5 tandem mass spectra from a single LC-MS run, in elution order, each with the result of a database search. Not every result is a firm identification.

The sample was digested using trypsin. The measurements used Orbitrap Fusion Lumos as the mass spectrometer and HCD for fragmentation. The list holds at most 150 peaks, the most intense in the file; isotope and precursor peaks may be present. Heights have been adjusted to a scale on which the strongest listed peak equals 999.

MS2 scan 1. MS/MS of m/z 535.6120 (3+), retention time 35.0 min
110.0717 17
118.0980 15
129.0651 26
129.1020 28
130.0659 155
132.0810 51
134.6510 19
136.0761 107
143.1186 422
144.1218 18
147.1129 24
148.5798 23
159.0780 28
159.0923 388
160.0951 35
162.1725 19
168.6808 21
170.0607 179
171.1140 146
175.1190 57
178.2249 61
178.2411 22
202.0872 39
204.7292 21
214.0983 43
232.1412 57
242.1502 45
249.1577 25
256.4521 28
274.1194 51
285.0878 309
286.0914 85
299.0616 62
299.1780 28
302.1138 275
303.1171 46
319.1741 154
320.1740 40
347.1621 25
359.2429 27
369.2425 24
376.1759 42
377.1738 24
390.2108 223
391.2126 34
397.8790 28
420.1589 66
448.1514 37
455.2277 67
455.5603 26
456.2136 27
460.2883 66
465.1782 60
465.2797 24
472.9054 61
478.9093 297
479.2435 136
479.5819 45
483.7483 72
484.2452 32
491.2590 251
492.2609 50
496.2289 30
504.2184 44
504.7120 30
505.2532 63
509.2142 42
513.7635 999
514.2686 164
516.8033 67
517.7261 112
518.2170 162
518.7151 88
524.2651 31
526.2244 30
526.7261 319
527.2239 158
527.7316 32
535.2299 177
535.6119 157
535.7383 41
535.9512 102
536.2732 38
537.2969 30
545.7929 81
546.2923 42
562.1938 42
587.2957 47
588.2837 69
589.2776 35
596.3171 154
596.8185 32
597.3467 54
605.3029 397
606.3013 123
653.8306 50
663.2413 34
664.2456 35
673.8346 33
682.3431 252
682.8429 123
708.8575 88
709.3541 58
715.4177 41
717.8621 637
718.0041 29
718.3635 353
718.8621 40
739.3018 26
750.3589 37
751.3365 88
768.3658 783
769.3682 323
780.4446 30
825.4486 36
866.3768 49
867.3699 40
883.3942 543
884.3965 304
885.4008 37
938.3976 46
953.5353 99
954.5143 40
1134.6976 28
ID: GLAGDTHQEVHTALR
Assignment confidence: 0.99
Elemental formula: C67H109N23O23 | Matched intensity: 29% | Peptide ends: one end was not made by the enzyme | Residues the ladder does not order: G1-L2, E9-V10, A13-L14
Assigned peaks: immonium H 110.0717, a2 143.1186, a2 isotope 144.1218, b2 171.1140, y1 175.1190, b3 242.1502, y5++ 299.1780, y3 359.2429, y12+++ 455.2277, y12+++ isotope 455.5603, y4 460.2883, y13+++ 478.9093, y13+++ isotope 479.2435, y13+++ 2nd isotope 479.5819, b10-NH3++ 496.2289, precursor+++ 535.6119, precursor+++ isotope 535.9512, y9++ 545.7929, y9++ isotope 546.2923, y10++ 596.3171, y10++ isotope 596.8185, y5 597.3467, y11++ 653.8306, y12-NH3++ 673.8346, y12++ 682.3431, y12++ isotope 682.8429, y13-H2O++ 708.8575, y13-H2O++ isotope 709.3541, y13++ 717.8621, y13++ isotope 718.3635, y13++ 2nd isotope 718.8621, y7 825.4486, y8 953.5353

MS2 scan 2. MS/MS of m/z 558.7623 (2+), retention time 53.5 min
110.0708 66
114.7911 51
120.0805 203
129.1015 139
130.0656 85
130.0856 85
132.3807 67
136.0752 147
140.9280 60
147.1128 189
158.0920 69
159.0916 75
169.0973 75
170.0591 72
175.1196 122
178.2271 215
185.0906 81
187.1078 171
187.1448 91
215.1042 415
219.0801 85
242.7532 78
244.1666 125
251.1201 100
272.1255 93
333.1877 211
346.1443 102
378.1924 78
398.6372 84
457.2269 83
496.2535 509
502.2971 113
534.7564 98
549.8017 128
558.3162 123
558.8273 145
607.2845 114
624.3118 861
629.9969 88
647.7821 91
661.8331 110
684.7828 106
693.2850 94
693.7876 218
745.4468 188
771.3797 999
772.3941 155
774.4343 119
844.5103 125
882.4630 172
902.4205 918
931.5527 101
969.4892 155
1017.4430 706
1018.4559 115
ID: VDMFQYSAR
Assignment confidence: 0.99
Elemental formula: C49H73N13O15S | Matched intensity: 55% | Peptide ends: one end was not made by the enzyme | Residues the ladder does not order: S7-A8
Assigned peaks: immonium F 120.0805, immonium Y 136.0752, y1-NH3 158.0920, y1 175.1196, a2 187.1078, b2 215.1042, y3 333.1877, b3 346.1443, y4 496.2535, y5-NH3 607.2845, y5 624.3118, y6 771.3797, y7 902.4205, y8 1017.4430

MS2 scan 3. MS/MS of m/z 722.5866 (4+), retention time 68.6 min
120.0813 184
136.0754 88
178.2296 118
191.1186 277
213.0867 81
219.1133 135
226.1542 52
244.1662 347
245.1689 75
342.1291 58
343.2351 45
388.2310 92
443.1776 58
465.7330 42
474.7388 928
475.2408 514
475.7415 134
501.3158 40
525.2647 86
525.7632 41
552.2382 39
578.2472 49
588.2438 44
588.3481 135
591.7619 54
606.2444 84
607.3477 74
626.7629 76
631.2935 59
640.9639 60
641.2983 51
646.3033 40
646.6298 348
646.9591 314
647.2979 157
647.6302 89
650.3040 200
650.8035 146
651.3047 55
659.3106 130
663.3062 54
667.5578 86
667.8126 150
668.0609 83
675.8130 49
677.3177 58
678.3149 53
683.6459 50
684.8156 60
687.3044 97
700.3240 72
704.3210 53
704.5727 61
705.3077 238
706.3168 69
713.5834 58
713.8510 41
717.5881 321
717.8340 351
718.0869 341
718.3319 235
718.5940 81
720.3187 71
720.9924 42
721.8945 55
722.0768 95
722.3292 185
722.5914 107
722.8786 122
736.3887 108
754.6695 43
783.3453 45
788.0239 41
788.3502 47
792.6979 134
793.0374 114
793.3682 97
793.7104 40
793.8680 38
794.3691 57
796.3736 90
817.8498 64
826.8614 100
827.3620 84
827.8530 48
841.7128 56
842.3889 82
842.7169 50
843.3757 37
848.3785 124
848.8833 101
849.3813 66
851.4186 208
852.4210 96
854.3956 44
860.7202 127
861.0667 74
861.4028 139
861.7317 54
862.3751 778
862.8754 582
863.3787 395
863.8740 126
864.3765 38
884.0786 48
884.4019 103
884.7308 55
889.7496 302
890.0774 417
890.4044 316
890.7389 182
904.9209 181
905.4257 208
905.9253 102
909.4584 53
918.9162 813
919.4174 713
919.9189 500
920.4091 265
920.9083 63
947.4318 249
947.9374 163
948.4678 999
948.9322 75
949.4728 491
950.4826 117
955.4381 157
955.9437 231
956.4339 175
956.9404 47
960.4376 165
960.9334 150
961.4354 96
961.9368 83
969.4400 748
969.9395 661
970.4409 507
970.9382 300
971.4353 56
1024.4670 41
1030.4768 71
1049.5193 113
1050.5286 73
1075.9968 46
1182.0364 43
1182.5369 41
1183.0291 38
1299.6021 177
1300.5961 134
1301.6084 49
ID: AFSGFSLQHC(cam)QHSVPVFC(cam)HSSFYR selected as M+2
Assignment confidence: 0.99
Elemental formula: C130H181N37O35S2 | Matched intensity: 25% | Residues the ladder does not order: S6-Q8, C10-V14, F17-C18, S20-R24
Assigned peaks: immonium F 120.0813, immonium Y 136.0754, a2 191.1186, b2 219.1133, y8++ 552.2382, y10++ 650.3040, y10++ isotope 650.8035, y10++ 2nd isotope 651.3047, y5 659.3106, y22++++ 667.5578, y22++++ isotope 667.8126, y22++++ 2nd isotope 668.0609, y23++++ 704.3210, y23++++ isotope 704.5727, precursor-H2O++++ 717.5881, precursor-NH3++++ 717.8340, precursor-NH3++++ isotope 718.0869, precursor-NH3++++ 2nd isotope 718.3319, y19+++ 792.6979, y19+++ isotope 793.0374, y19+++ 2nd isotope 793.3682, y6 796.3736, y20+++ 841.7128, b15++ 842.3889, y21+++ 860.7202, y22+++ 889.7496, y22+++ isotope 890.0774, y22+++ 2nd isotope 890.4044, y22+++ 3rd isotope 890.7389, y15-NH3++ 947.4318, y15-NH3++ isotope 947.9374, y15++ 955.9437, y16++ 1024.4670, y10 1299.6021, y10 isotope 1300.5961, y10 2nd isotope 1301.6084

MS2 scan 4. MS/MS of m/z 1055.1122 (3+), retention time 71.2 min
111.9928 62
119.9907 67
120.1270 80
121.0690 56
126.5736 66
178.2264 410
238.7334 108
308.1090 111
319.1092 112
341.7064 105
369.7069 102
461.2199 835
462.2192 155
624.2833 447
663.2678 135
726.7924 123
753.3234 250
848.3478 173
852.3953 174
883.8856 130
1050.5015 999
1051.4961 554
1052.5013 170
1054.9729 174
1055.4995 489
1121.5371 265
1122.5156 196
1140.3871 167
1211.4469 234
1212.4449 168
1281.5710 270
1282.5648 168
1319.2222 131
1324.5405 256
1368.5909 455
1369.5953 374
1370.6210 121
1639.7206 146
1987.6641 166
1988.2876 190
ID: FC(cam)WC(cam)HEGYALQADGVSC(cam)APTVEYPC(cam)GK selected as M+1
Assignment confidence: 0.95
Elemental formula: C137H196N36O43S4 | Matched intensity: 69% | Residues the ladder does not order: F1-C2, W3-A9, D13-G14, P19-T20, P24-K27
Assigned peaks: b2 308.1090, SC(cam)A internal 319.1092, y4 461.2199, y4 isotope 462.2192, y5 624.2833, b11++ 726.7924, y6 753.3234, b14++ 848.3478, y7 852.3953, y9 1050.5015, y9 isotope 1051.4961, y9 2nd isotope 1052.5013, y10 1121.5371, b9 1211.4469, b9 isotope 1212.4449, y11 1281.5710, y11 isotope 1282.5648, b10 1324.5405, y12 1368.5909, y12 isotope 1369.5953, y15 1639.7206

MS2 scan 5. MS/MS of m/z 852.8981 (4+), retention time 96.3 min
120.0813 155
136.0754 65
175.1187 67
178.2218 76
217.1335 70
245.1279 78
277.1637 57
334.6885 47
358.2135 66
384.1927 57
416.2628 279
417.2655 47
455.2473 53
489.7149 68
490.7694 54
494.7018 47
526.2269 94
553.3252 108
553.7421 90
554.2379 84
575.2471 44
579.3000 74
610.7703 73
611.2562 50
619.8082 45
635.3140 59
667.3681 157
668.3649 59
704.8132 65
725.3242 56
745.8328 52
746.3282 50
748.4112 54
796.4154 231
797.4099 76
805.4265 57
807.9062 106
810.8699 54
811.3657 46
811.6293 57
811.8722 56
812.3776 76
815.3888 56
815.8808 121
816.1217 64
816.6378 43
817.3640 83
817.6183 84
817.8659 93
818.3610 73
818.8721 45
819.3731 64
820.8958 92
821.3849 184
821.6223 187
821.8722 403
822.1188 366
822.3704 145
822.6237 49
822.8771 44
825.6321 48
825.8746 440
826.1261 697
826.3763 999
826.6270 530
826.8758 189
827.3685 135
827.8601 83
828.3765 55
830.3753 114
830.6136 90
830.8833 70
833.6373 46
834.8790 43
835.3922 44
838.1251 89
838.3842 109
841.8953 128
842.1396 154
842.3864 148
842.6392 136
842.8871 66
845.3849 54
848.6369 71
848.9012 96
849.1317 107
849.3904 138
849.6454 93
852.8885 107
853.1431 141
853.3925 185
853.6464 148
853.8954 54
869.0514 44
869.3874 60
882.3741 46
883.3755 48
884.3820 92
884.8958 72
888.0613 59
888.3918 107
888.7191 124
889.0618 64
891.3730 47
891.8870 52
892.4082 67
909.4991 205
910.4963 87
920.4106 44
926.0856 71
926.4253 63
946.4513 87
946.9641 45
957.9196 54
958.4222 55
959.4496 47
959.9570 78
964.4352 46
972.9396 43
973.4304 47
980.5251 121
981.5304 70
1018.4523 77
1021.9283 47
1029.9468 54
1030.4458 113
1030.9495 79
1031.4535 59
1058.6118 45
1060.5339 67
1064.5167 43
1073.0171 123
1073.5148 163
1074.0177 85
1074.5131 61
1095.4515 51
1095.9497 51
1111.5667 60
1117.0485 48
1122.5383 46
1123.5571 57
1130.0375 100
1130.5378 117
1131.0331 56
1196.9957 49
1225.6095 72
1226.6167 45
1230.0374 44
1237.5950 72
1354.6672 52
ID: not identified